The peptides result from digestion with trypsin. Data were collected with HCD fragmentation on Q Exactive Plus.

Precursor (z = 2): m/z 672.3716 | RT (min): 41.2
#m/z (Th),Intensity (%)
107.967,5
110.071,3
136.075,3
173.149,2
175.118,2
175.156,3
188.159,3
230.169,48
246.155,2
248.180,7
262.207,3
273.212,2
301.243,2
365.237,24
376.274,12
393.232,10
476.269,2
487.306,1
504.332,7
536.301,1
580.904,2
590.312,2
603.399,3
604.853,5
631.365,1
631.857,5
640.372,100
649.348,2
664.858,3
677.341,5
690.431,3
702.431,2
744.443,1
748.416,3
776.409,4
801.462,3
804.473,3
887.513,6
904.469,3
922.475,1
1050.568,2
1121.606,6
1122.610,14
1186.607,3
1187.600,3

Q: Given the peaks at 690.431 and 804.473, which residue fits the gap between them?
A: Here the gap is 114.042, a match for asparagine (N) with its residue mass of 114.043.

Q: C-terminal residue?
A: K, that is, lysine.

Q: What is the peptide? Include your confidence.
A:
#1 [+229.1629]-YM[+15.9949]NSVQK[+229.1629] - 99%

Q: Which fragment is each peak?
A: 640.37 (prec-CH4SO^2), 230.17 (cleaved tag), 365.24 (a1), 376.27 (y1), 393.23 (b1), 504.33 (y2), 887.51 (y6-CH4SO), 677.34 (b4-CH4SO), 776.41 (b5-CH4SO), 603.40 (y3), 136.08 (imm(Y)), 690.43 (y4), 804.47 (y5), 904.47 (b6-CH4SO), 476.27 (b2-CH4SO), 590.31 (b3-CH4SO), 487.31 (y2-NH3)

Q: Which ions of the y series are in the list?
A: y1, y2, y3, y4 and y5.